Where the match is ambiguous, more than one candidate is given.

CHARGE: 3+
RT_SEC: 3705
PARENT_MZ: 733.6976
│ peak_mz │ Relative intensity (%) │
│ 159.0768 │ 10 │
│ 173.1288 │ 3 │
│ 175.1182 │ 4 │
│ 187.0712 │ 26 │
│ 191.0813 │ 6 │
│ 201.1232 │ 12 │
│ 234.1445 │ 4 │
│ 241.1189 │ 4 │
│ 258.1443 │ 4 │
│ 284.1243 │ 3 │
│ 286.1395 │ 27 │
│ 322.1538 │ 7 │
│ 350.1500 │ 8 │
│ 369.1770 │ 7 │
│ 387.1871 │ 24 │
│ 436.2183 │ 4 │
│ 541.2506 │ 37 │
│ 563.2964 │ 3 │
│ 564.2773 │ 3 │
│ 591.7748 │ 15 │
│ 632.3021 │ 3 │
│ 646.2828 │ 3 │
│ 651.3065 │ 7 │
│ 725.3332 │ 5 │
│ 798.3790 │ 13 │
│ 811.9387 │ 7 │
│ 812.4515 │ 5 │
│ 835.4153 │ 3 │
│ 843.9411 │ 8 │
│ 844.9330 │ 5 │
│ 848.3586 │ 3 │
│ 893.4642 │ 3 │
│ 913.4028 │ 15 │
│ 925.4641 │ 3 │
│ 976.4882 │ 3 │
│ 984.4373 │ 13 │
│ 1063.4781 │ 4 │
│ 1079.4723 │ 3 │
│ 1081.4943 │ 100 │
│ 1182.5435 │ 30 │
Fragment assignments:
* 175.1182 = y1
* 322.1538 = a2
* 350.1500 = b2
* 811.9387 = y14-CH4SO++
* 835.4153 = y14-NH3++
* 843.9411 = y14++
* 925.4641 = y15++
Putative peptide: YWYPIDM[+15.9949]LERPPAGYRR, probability 60%
Neutral mass: 2198.071 Da

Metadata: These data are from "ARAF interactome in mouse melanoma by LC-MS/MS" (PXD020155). Origin (species): Mus musculus. Sample conditions: strain: NRAS-mutated mouse melanoma cells; material: cultured melanoma cells; medium: HAM F-12 with 10% fetal bovine serum; extract: anti-ARAF immunoprecipitation, on-bead tryptic digest. Protease for the digest: trypsin. Precursors were fragmented using HCD; instrument: Q Exactive HF-X.